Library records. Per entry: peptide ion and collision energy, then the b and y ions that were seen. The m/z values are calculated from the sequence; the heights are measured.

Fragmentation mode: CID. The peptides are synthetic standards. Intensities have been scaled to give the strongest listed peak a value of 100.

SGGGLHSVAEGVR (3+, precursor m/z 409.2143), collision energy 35
145.061 -> 7.5 = b2
175.119 -> 1.3 = y1
202.082 -> 1.2 = b3
230.629 -> 0.5 = y4²⁺
255.127 -> 1.5 = b6²⁺
259.104 -> 0.7 = b4
266.148 -> 2.7 = y5²⁺
274.187 -> 0.7 = y2
298.643 -> 1.1 = b7²⁺
315.682 -> 0.3 = y6²⁺
331.209 -> 7.9 = y3
348.177 -> 3.5 = b8²⁺
359.198 -> 0.6 = y7²⁺
372.188 -> 0.6 = b5
383.696 -> 2.0 = b9²⁺
427.728 -> 3.2 = y8²⁺
448.217 -> 2.6 = b10²⁺
460.251 -> 7.6 = y4
476.728 -> 0.7 = b11²⁺
484.270 -> 3.5 = y9²⁺
509.247 -> 1.1 = b6
512.780 -> 8.5 = y10²⁺
526.262 -> 0.1 = b12²⁺
531.289 -> 12.3 = y5
541.291 -> 100.0 = y11²⁺
569.802 -> 34.6 = y12²⁺
596.279 -> 0.6 = b7
630.357 -> 1.2 = y6
695.347 -> 2.3 = b8
717.389 -> 1.7 = y7
766.384 -> 1.3 = b9
854.448 -> 0.1 = y8
895.427 -> 0.1 = b10
952.448 -> 0.1 = b11

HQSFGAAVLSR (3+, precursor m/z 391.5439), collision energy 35
175.119 -> 8.7 = y1
177.082 -> 0.2 = b3²⁺
188.121 -> 1.6 = y3²⁺
237.655 -> 20.9 = y4²⁺
250.616 -> 2.0 = b4²⁺
262.151 -> 35.4 = y2
266.125 -> 0.4 = b2
273.174 -> 20.1 = y5²⁺
279.127 -> 11.3 = b5²⁺
308.692 -> 3.5 = y6²⁺
314.646 -> 15.3 = b6²⁺
337.203 -> 3.1 = y7²⁺
350.164 -> 55.9 = b7²⁺
375.235 -> 100.0 = y3
399.698 -> 99.0 = b8²⁺
454.253 -> 0.6 = y9²⁺
456.240 -> 41.9 = b9²⁺
474.303 -> 68.5 = y4
499.756 -> 10.1 = b10²⁺
500.225 -> 12.0 = b4
518.283 -> 3.1 = y10²⁺
545.341 -> 11.3 = y5
557.247 -> 9.4 = b5
616.378 -> 0.7 = y6
628.284 -> 21.4 = b6
673.399 -> 1.0 = y7
699.321 -> 42.2 = b7
798.389 -> 4.0 = b8
820.468 -> 0.1 = y8
911.473 -> 0.1 = b9

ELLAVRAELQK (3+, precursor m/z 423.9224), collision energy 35
138.089 -> 0.1 = y2²⁺
147.113 -> 2.0 = y1
194.631 -> 0.1 = y3²⁺
243.134 -> 0.8 = b2
259.153 -> 0.2 = y4²⁺
275.171 -> 0.7 = y2
294.671 -> 0.4 = y5²⁺
341.716 -> 0.1 = b6²⁺
356.218 -> 0.3 = b3
372.722 -> 100.0 = y6²⁺
377.235 -> 0.4 = b7²⁺
388.255 -> 3.6 = y3
422.256 -> 0.1 = y7²⁺
427.255 -> 0.1 = b4
441.756 -> 0.1 = b8²⁺
457.775 -> 76.7 = y8²⁺
498.298 -> 0.1 = b9²⁺
514.317 -> 10.1 = y9²⁺
517.298 -> 1.0 = y4
562.327 -> 0.2 = b10²⁺
588.335 -> 2.4 = y5
682.425 -> 0.1 = b6
744.436 -> 0.1 = y6
882.504 -> 0.1 = b8
995.588 -> 0.1 = b9
1027.626 -> 0.1 = y9

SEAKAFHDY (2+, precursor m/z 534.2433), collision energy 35
182.081 -> 3.2 = y1
217.082 -> 19.8 = b2
244.129 -> 0.1 = b5²⁺
288.119 -> 5.7 = b3
291.121 -> 0.2 = y4²⁺
297.108 -> 17.1 = y2
317.663 -> 0.1 = b6²⁺
326.640 -> 0.3 = y5²⁺
386.193 -> 16.1 = b7²⁺
390.687 -> 3.3 = y6²⁺
416.214 -> 4.7 = b4
426.206 -> 83.3 = y7²⁺
434.167 -> 20.3 = y3
443.706 -> 100.0 = b8²⁺
487.251 -> 6.2 = b5
490.727 -> 2.3 = y8²⁺
581.235 -> 10.2 = y4
634.320 -> 10.0 = b6
652.273 -> 32.7 = y5
771.378 -> 34.5 = b7
780.367 -> 12.3 = y6
851.405 -> 33.4 = y7
886.405 -> 2.7 = b8
980.447 -> 0.3 = y8